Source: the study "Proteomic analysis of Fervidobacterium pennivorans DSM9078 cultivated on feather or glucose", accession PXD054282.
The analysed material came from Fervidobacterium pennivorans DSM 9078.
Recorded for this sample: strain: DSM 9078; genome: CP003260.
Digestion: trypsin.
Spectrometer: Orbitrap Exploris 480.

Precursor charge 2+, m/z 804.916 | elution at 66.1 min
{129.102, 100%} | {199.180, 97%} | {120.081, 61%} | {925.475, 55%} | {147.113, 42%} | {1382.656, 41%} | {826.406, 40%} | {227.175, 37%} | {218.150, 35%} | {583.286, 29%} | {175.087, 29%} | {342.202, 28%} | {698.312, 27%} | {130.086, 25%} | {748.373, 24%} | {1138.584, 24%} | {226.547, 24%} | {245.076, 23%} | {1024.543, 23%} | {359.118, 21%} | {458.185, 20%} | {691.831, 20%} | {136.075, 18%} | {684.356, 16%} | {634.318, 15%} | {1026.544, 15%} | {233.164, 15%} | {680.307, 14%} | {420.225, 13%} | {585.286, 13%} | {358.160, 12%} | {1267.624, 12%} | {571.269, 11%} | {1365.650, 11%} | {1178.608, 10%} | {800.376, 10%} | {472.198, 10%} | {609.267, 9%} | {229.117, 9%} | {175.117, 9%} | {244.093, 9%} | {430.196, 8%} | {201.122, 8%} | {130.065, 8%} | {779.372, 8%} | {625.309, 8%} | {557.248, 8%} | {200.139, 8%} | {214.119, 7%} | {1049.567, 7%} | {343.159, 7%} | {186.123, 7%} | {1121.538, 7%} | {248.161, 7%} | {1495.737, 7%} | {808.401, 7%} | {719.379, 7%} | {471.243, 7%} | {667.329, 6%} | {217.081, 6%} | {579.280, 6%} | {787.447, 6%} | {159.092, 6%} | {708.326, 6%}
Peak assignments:
- 147.113: y1
- 218.150: y2
- 420.225: y3
- 583.286: y4
- 698.312: y5
- 826.406: y6
- 925.475: y7
- 1024.543: y8
- 1138.584: y9
- 1267.624: y10
- 634.318: y10++
- 1382.656: y11
- 691.831: y11++
- 1495.737: y12
- 748.373: y12++
- 227.175: b2
- 342.202: b3
- 471.243: b4
- 585.286: b5
- 684.356: b6
- 1026.544: b9
- 129.102: y1-H2O
- 130.086: y1-NH3
- 200.139: y2-H2O
- 201.122: y2-NH3
- 680.307: y5-H2O
- 808.401: y6-H2O
- 625.309: y10-H2O++
- 667.329: b6-NH3
- 199.180: a2
- 186.123: internal NV-CO
- 214.119: internal NV
- 217.081: internal DE-CO
- 229.117: internal LD
- 244.093: internal EN
- 245.076: internal DE
- 343.159: internal ENV
- 358.160: internal LDE
- 359.118: internal DEN
- 458.185: internal DENV
- 609.267: internal KDYW(+15.99)
- 136.075: Y immonium
- 159.092: W immonium
Peptide call: ILDENVVKDYW(+15.99)AK
Reliability: fairly confident, 90%
Mods: oxidation on W11; Monoisotopic mass: 1607.8195 Da; Explained intensity: 78%; Bonds covered: 12 of 12; Protein match: ABC-type dipeptide transport system, periplasmic component (Ferpe_1837, H9UEE5); Taxon: Fervidobacterium pennivorans; Measured neutral mass: 1607.817 Da; Residues the ladder does not order: none